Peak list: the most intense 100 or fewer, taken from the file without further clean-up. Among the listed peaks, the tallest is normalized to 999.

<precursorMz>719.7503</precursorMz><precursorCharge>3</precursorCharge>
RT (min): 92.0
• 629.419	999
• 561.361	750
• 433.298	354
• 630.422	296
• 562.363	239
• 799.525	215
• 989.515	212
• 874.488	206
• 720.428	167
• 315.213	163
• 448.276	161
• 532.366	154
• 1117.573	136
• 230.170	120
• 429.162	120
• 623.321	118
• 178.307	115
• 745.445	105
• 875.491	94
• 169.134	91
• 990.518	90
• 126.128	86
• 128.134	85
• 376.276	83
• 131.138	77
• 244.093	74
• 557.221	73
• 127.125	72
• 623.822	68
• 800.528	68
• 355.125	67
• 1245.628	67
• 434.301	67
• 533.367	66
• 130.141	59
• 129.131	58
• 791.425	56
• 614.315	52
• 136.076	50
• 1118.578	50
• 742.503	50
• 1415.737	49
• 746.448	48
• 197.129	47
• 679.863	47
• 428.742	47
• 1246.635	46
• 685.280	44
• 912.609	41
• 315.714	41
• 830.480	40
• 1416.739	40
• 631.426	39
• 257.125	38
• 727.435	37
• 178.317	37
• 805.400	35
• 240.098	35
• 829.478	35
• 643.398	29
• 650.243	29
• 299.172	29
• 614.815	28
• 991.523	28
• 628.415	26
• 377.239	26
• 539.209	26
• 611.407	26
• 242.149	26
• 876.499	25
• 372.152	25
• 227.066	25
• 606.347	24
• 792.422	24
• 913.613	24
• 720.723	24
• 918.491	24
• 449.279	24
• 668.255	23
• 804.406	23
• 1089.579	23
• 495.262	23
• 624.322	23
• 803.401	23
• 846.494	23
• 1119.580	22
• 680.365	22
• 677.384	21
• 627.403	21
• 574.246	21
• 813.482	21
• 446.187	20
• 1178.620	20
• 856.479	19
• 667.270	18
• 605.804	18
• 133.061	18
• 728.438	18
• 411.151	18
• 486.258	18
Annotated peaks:
ion	m/z
y1 +K[+229.1629]	376.276
y2 +G	433.298
y3 +V	532.366
y4 +P	629.419
y4++	315.213
y5 +L	742.503
y6 +G	799.525
y7 +L	912.609
b1 +[+229.1629]-F	377.239
b2 +A	448.276
b3 +L	561.361
b5 +PS	745.445
b6 +E	874.488
b7 +D	989.515
b8 +Q	1117.573
b9 +Q	1245.628
b11 +LG	1415.737
y4-H2O	611.407
b5-H2O	727.435
b6-H2O	856.479
a6	846.494
a8	1089.579
internal-PV-CO	169.134
internal-PV	197.129
internal-QL	242.149
internal-DQ	244.093
internal-QQ	257.125
internal-QLG	299.172
internal-DQQ	372.152
internal-PSED	429.162
internal-PSEDQ	557.221
internal-PSEDQQ	685.280
whole tag	230.170
tag reporter	126.128
tag reporter	127.125
tag reporter	128.134
tag reporter	129.131
tag reporter	130.141
tag reporter	131.138
y4++ M+1	315.714
y2 M+1	434.301
b2 M+1	449.279
y3 M+1	533.367
b3 M+1	562.363
y4 M+1	630.422
y4 M+2	631.426
b5-H2O M+1	728.438
b5 M+1	746.448
y6 M+1	800.528
b6 M+1	875.491
b6 M+2	876.499
y7 M+1	913.613
b7 M+1	990.518
b7 M+2	991.523
b8 M+1	1118.578
b8 M+2	1119.580
b9 M+1	1246.635
b11 M+1	1416.739
Leading candidate: [+229.1629]-FALPSEDQQLGLPVGK[+229.1629] (prob. 99%)
Share of listed intensity explained: 80%; Backbone bonds with an ion: 14 of 15

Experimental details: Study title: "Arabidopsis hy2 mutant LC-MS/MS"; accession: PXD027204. This sample is of Arabidopsis thaliana origin. The sample: strain: Col-4; material: seedlings; genotype: wild type; medium: half-strength Murashige and Skoog, 1% sucrose, agar; fraction: 5. Proteins were cut into peptides with trypsin. Instrument = Orbitrap Fusion Lumos; fragmentation = HCD.